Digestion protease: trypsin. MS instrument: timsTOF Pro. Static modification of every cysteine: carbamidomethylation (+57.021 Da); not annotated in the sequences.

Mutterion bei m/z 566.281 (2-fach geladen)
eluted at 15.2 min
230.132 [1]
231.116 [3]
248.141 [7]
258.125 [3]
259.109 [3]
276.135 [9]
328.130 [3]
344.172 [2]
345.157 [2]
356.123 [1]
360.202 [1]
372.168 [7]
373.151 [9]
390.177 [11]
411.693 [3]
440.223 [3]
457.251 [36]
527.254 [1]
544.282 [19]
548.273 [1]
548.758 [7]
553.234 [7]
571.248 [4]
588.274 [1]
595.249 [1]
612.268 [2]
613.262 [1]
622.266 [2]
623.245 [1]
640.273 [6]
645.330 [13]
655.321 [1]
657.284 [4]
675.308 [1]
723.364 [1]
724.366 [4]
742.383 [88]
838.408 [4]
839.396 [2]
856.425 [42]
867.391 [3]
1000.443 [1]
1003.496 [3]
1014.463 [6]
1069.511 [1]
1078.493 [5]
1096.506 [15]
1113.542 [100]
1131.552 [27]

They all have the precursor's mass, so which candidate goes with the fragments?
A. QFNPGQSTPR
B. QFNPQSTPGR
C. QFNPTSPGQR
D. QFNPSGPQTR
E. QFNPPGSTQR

C, peptide QFNPTSPGQR. Matched b and y ions stand at 6 for A, 6 for B, 11 for C, 6 for D and 7 for E.

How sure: 99%
What each peak is: 248.141 (a2), 258.125 (b2-H2O), 259.109 (b2-NH3), 276.135 (b2), 360.202 (y3), 372.168 (b3-H2O), 373.151 (b3-NH3), 390.177 (b3), 440.223 (y4-NH3), 457.251 (y4), 527.254 (y5-NH3), 544.282 (y5), 571.248 (b5-NH3), 588.274 (b5), 645.330 (y6), 675.308 (b6), 724.366 (y7-H2O), 742.383 (y7), 838.408 (y8-H2O), 839.396 (y8-NH3), 856.425 (y8), 1003.496 (y9), 1131.552 (parent)